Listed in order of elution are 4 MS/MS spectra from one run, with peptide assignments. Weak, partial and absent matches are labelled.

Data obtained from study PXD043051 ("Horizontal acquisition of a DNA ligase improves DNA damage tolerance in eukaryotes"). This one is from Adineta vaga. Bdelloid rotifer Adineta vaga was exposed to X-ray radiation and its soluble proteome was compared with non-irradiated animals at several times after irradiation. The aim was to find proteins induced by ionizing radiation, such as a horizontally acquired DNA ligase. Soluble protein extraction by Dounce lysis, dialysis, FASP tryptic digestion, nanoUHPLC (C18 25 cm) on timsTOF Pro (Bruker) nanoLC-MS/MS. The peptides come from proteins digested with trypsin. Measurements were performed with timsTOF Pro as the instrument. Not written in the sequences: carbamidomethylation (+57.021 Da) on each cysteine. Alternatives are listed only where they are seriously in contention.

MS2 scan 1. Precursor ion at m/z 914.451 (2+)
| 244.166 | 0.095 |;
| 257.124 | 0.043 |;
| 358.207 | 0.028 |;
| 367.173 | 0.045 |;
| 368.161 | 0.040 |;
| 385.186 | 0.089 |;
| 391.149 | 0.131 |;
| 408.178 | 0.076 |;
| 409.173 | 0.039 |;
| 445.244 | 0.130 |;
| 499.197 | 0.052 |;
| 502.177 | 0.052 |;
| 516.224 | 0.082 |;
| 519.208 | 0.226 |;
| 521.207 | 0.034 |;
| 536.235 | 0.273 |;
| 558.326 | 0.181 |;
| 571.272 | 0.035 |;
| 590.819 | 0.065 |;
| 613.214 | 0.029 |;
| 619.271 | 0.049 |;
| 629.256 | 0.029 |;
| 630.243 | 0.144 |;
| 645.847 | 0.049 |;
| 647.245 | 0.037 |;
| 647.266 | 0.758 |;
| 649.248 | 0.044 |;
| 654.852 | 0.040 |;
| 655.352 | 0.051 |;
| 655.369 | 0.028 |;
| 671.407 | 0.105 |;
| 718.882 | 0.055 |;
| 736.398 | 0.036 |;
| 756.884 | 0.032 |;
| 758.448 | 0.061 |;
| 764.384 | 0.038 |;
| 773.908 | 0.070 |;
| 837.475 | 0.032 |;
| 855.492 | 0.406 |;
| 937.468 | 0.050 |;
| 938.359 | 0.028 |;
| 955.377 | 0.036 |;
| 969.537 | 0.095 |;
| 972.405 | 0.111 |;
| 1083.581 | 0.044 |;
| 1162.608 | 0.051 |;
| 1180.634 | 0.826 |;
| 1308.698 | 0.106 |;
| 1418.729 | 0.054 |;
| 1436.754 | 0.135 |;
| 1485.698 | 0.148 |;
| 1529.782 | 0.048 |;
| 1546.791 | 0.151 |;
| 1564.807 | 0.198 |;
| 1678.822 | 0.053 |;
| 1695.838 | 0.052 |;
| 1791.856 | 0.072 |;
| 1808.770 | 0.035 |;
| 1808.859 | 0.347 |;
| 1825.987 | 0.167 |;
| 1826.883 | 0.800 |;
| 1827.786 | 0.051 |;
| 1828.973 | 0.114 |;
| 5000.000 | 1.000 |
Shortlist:
  MMQQNPNNAQLLSNPK (confidence 90%)
Share of listed intensity explained: 12%
Order taken from the database: M1-Q3, N5-Q10, P15-K16
Labelled peaks:
| 244.166 | 0.095 | (y2);
| 257.124 | 0.043 | (?);
| 358.207 | 0.028 | (y3);
| 367.173 | 0.045 | (?);
| 368.161 | 0.040 | (?);
| 385.186 | 0.089 | (?);
| 391.149 | 0.131 | (b3);
| 408.178 | 0.076 | (?);
| 409.173 | 0.039 | (?);
| 445.244 | 0.130 | (y4);
| 499.197 | 0.052 | (?);
| 502.177 | 0.052 | (b4-17);
| 516.224 | 0.082 | (?);
| 519.208 | 0.226 | (b4);
| 521.207 | 0.034 | (?);
| 536.235 | 0.273 | (?);
| 558.326 | 0.181 | (y5);
| 571.272 | 0.035 | (?);
| 590.819 | 0.065 | (?);
| 613.214 | 0.029 | (?);
| 619.271 | 0.049 | (?);
| 629.256 | 0.029 | (?);
| 630.243 | 0.144 | (?);
| 645.847 | 0.049 | (?);
| 647.245 | 0.037 | (?);
| 647.266 | 0.758 | (?);
| 649.248 | 0.044 | (?);
| 654.852 | 0.040 | (?);
| 655.352 | 0.051 | (y12^2);
| 655.369 | 0.028 | (?);
| 671.407 | 0.105 | (y6);
| 718.882 | 0.055 | (?);
| 736.398 | 0.036 | (?);
| 756.884 | 0.032 | (?);
| 758.448 | 0.061 | (?);
| 764.384 | 0.038 | (?);
| 773.908 | 0.070 | (?);
| 837.475 | 0.032 | (?);
| 855.492 | 0.406 | (?);
| 937.468 | 0.050 | (?);
| 938.359 | 0.028 | (?);
| 955.377 | 0.036 | (?);
| 969.537 | 0.095 | (?);
| 972.405 | 0.111 | (?);
| 1083.581 | 0.044 | (?);
| 1162.608 | 0.051 | (?);
| 1180.634 | 0.826 | (?);
| 1308.698 | 0.106 | (?);
| 1418.729 | 0.054 | (?);
| 1436.754 | 0.135 | (?);
| 1485.698 | 0.148 | (?);
| 1529.782 | 0.048 | (?);
| 1546.791 | 0.151 | (?);
| 1564.807 | 0.198 | (?);
| 1678.822 | 0.053 | (y15-18);
| 1695.838 | 0.052 | (?);
| 1791.856 | 0.072 | (?);
| 1808.770 | 0.035 | (?);
| 1808.859 | 0.347 | (?);
| 1825.987 | 0.167 | (?);
| 1826.883 | 0.800 | (?);
| 1827.786 | 0.051 | (?);
| 1828.973 | 0.114 | (?);
| 5000.000 | 1.000 | (?)

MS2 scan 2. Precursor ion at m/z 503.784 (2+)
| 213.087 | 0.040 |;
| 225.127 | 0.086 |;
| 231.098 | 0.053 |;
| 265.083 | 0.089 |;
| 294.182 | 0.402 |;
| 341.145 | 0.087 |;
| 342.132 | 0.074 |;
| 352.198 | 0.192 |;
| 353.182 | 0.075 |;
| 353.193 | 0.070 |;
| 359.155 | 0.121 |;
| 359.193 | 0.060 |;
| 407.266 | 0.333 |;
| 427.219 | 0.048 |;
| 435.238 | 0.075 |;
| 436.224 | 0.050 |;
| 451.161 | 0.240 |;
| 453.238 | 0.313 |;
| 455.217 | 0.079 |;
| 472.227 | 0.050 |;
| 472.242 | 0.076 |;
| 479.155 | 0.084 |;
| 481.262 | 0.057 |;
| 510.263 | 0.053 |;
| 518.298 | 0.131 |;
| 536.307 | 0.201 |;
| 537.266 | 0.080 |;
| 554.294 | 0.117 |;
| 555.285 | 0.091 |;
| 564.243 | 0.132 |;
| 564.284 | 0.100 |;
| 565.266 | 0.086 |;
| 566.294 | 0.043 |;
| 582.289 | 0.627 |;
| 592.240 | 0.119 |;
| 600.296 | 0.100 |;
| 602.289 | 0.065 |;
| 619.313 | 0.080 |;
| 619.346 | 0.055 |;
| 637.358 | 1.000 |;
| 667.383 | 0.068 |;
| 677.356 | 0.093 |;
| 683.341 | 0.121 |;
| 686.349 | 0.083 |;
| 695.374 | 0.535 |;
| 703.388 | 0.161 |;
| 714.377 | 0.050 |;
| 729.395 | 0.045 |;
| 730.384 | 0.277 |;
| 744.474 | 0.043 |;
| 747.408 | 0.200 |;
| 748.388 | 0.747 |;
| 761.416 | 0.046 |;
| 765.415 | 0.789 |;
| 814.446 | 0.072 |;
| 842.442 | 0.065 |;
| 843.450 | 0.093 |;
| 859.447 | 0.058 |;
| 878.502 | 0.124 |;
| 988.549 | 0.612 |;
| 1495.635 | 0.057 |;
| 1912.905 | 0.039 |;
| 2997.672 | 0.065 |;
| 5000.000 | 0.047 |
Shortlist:
  QIQTELFK (confidence 65%)
  QIQTEIFK (confidence 35%)
Mass alone cannot separate the I and L versions.
Labelled peaks for the first candidate:
| 213.087 | 0.040 | (int TE-18);
| 225.127 | 0.086 | (b2-17);
| 231.098 | 0.053 | (int TE);
| 265.083 | 0.089 | (?);
| 294.182 | 0.402 | (y2);
| 341.145 | 0.087 | (int QTE-18);
| 342.132 | 0.074 | (?);
| 352.198 | 0.192 | (b3-18);
| 353.182 | 0.075 | (b3-17);
| 353.193 | 0.070 | (?);
| 359.155 | 0.121 | (int QTE);
| 359.193 | 0.060 | (?);
| 407.266 | 0.333 | (y3);
| 427.219 | 0.048 | (?);
| 435.238 | 0.075 | (?);
| 436.224 | 0.050 | (?);
| 451.161 | 0.240 | (?);
| 453.238 | 0.313 | (?);
| 455.217 | 0.079 | (?);
| 472.227 | 0.050 | (?);
| 472.242 | 0.076 | (int IQTE);
| 479.155 | 0.084 | (?);
| 481.262 | 0.057 | (?);
| 510.263 | 0.053 | (?);
| 518.298 | 0.131 | (y4-18);
| 536.307 | 0.201 | (y4);
| 537.266 | 0.080 | (?);
| 554.294 | 0.117 | (?);
| 555.285 | 0.091 | (?);
| 564.243 | 0.132 | (?);
| 564.284 | 0.100 | (?);
| 565.266 | 0.086 | (?);
| 566.294 | 0.043 | (?);
| 582.289 | 0.627 | (b5-18);
| 592.240 | 0.119 | (?);
| 600.296 | 0.100 | (b5);
| 602.289 | 0.065 | (?);
| 619.313 | 0.080 | (?);
| 619.346 | 0.055 | (y5-18);
| 637.358 | 1.000 | (y5);
| 667.383 | 0.068 | (?);
| 677.356 | 0.093 | (?);
| 683.341 | 0.121 | (?);
| 686.349 | 0.083 | (?);
| 695.374 | 0.535 | (b6-18);
| 703.388 | 0.161 | (?);
| 714.377 | 0.050 | (?);
| 729.395 | 0.045 | (?);
| 730.384 | 0.277 | (?);
| 744.474 | 0.043 | (?);
| 747.408 | 0.200 | (y6-18);
| 748.388 | 0.747 | (y6-17);
| 761.416 | 0.046 | (?);
| 765.415 | 0.789 | (y6);
| 814.446 | 0.072 | (?);
| 842.442 | 0.065 | (b7-18);
| 843.450 | 0.093 | (?);
| 859.447 | 0.058 | (?);
| 878.502 | 0.124 | (y7);
| 988.549 | 0.612 | (?);
| 1495.635 | 0.057 | (?);
| 1912.905 | 0.039 | (?);
| 2997.672 | 0.065 | (?);
| 5000.000 | 0.047 | (?)

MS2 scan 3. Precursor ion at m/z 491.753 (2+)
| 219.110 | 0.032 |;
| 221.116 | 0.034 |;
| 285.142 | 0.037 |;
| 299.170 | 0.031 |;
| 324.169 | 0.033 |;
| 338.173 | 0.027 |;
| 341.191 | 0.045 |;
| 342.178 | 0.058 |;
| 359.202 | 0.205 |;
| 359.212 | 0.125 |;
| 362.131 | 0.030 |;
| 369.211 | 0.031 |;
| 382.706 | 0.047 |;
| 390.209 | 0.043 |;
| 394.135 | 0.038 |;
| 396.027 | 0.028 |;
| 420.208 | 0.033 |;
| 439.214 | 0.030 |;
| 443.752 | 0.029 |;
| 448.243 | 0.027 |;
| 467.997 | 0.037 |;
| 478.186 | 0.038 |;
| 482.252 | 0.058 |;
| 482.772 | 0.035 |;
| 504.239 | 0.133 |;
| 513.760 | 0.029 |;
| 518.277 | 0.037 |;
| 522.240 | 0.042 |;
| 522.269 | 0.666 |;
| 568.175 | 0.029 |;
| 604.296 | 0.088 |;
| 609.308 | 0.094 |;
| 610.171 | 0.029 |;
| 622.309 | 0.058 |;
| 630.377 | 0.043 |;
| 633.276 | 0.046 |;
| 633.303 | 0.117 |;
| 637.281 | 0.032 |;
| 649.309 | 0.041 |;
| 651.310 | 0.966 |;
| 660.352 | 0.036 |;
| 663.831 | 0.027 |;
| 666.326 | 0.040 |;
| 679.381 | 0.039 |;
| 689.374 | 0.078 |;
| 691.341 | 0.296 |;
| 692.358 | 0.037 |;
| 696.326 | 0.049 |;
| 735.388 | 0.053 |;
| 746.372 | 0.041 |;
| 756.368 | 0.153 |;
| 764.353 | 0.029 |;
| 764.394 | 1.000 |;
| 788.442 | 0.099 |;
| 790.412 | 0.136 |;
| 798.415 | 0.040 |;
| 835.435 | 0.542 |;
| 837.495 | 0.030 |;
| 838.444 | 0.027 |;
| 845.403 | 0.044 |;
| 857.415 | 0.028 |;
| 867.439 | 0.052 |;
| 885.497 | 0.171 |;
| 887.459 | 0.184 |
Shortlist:
  FAIEYPSR (confidence 90%)
Share of listed intensity explained: 55%
Order taken from the database: P6-R8
Labelled peaks:
| 219.110 | 0.032 | (b2);
| 221.116 | 0.034 | (?);
| 285.142 | 0.037 | (?);
| 299.170 | 0.031 | (?);
| 324.169 | 0.033 | (?);
| 338.173 | 0.027 | (?);
| 341.191 | 0.045 | (y3-18);
| 342.178 | 0.058 | (y3-17);
| 359.202 | 0.205 | (y3);
| 359.212 | 0.125 | (?);
| 362.131 | 0.030 | (?);
| 369.211 | 0.031 | (?);
| 382.706 | 0.047 | (y6^2);
| 390.209 | 0.043 | (?);
| 394.135 | 0.038 | (?);
| 396.027 | 0.028 | (?);
| 420.208 | 0.033 | (?);
| 439.214 | 0.030 | (?);
| 443.752 | 0.029 | (?);
| 448.243 | 0.027 | (?);
| 467.997 | 0.037 | (?);
| 478.186 | 0.038 | (?);
| 482.252 | 0.058 | (?);
| 482.772 | 0.035 | (?);
| 504.239 | 0.133 | (?);
| 513.760 | 0.029 | (?);
| 518.277 | 0.037 | (?);
| 522.240 | 0.042 | (?);
| 522.269 | 0.666 | (y4);
| 568.175 | 0.029 | (?);
| 604.296 | 0.088 | (?);
| 609.308 | 0.094 | (?);
| 610.171 | 0.029 | (?);
| 622.309 | 0.058 | (?);
| 630.377 | 0.043 | (?);
| 633.276 | 0.046 | (?);
| 633.303 | 0.117 | (y5-18);
| 637.281 | 0.032 | (?);
| 649.309 | 0.041 | (?);
| 651.310 | 0.966 | (y5);
| 660.352 | 0.036 | (?);
| 663.831 | 0.027 | (?);
| 666.326 | 0.040 | (?);
| 679.381 | 0.039 | (?);
| 689.374 | 0.078 | (?);
| 691.341 | 0.296 | (?);
| 692.358 | 0.037 | (?);
| 696.326 | 0.049 | (?);
| 735.388 | 0.053 | (?);
| 746.372 | 0.041 | (y6-18);
| 756.368 | 0.153 | (?);
| 764.353 | 0.029 | (?);
| 764.394 | 1.000 | (y6);
| 788.442 | 0.099 | (?);
| 790.412 | 0.136 | (?);
| 798.415 | 0.040 | (?);
| 835.435 | 0.542 | (y7);
| 837.495 | 0.030 | (?);
| 838.444 | 0.027 | (?);
| 845.403 | 0.044 | (?);
| 857.415 | 0.028 | (?);
| 867.439 | 0.052 | (?);
| 885.497 | 0.171 | (?);
| 887.459 | 0.184 | (?)

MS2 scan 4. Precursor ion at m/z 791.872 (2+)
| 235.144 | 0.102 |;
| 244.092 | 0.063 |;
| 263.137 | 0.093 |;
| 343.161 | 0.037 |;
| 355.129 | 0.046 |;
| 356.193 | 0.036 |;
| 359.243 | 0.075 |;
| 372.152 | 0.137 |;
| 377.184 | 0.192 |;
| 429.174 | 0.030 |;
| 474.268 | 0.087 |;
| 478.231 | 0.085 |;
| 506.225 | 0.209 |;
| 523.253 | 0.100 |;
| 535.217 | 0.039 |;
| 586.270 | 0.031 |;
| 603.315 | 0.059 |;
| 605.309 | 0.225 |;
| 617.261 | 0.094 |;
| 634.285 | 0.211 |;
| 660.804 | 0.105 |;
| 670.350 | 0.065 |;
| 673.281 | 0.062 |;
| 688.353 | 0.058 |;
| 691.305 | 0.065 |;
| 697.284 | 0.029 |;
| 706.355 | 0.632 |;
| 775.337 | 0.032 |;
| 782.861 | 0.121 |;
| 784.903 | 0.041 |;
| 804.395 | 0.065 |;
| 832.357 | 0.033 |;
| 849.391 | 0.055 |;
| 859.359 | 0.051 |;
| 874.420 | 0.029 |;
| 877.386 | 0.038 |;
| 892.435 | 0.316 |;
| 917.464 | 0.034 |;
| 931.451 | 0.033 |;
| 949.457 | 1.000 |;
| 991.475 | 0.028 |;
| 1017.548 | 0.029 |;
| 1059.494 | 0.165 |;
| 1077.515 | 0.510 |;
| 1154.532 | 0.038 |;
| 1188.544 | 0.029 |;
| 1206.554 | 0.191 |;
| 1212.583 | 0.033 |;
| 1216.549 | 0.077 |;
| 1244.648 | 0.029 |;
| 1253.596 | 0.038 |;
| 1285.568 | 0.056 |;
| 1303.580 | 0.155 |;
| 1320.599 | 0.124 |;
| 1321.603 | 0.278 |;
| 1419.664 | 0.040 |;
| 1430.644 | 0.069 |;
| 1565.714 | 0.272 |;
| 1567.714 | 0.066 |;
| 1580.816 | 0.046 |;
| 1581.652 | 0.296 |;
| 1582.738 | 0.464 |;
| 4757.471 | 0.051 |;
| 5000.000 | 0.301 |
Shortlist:
  NVEYCLLGDQTDR (confidence 70%)
Labelled peaks:
| 235.144 | 0.102 | (?);
| 244.092 | 0.063 | (?);
| 263.137 | 0.093 | (?);
| 343.161 | 0.037 | (b3);
| 355.129 | 0.046 | (?);
| 356.193 | 0.036 | (?);
| 359.243 | 0.075 | (?);
| 372.152 | 0.137 | (?);
| 377.184 | 0.192 | (?);
| 429.174 | 0.030 | (?);
| 474.268 | 0.087 | (?);
| 478.231 | 0.085 | (a4);
| 506.225 | 0.209 | (b4);
| 523.253 | 0.100 | (?);
| 535.217 | 0.039 | (?);
| 586.270 | 0.031 | (?);
| 603.315 | 0.059 | (?);
| 605.309 | 0.225 | (?);
| 617.261 | 0.094 | (y5-17);
| 634.285 | 0.211 | (y5);
| 660.804 | 0.105 | (?);
| 670.350 | 0.065 | (?);
| 673.281 | 0.062 | (y6-18);
| 688.353 | 0.058 | (?);
| 691.305 | 0.065 | (y6);
| 697.284 | 0.029 | (?);
| 706.355 | 0.632 | (?);
| 775.337 | 0.032 | (?);
| 782.861 | 0.121 | (p-18^2);
| 784.903 | 0.041 | (?);
| 804.395 | 0.065 | (y7);
| 832.357 | 0.033 | (?);
| 849.391 | 0.055 | (?);
| 859.359 | 0.051 | (?);
| 874.420 | 0.029 | (b7-18);
| 877.386 | 0.038 | (?);
| 892.435 | 0.316 | (b7);
| 917.464 | 0.034 | (y8);
| 931.451 | 0.033 | (b8-18);
| 949.457 | 1.000 | (b8);
| 991.475 | 0.028 | (?);
| 1017.548 | 0.029 | (?);
| 1059.494 | 0.165 | (y9-18);
| 1077.515 | 0.510 | (y9);
| 1154.532 | 0.038 | (?);
| 1188.544 | 0.029 | (?);
| 1206.554 | 0.191 | (?);
| 1212.583 | 0.033 | (?);
| 1216.549 | 0.077 | (?);
| 1244.648 | 0.029 | (?);
| 1253.596 | 0.038 | (?);
| 1285.568 | 0.056 | (?);
| 1303.580 | 0.155 | (?);
| 1320.599 | 0.124 | (?);
| 1321.603 | 0.278 | (?);
| 1419.664 | 0.040 | (?);
| 1430.644 | 0.069 | (?);
| 1565.714 | 0.272 | (?);
| 1567.714 | 0.066 | (?);
| 1580.816 | 0.046 | (?);
| 1581.652 | 0.296 | (?);
| 1582.738 | 0.464 | (p);
| 4757.471 | 0.051 | (?);
| 5000.000 | 0.301 | (?)